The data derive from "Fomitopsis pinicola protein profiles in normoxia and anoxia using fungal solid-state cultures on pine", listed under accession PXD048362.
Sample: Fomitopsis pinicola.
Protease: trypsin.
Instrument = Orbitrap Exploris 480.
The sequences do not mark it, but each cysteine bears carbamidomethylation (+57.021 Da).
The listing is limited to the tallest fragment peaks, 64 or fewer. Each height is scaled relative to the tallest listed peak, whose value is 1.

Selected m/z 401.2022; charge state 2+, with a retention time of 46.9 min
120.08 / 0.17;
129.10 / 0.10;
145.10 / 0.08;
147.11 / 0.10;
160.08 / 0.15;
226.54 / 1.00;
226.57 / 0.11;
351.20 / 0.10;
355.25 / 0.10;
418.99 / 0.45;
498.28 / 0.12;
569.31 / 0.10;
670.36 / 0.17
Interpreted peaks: y1 147.11, y3 351.20, y4 498.28, y5 569.31, y6 670.36, y1-H2O 129.10, F immonium 120.08
Call: MTAFGFK, probability 0.99
Mods: none | Precursor mass error: +0.9 ppm | Matched intensity: 31% | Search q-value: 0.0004 | Order not fixed by the main ion series: G5-F6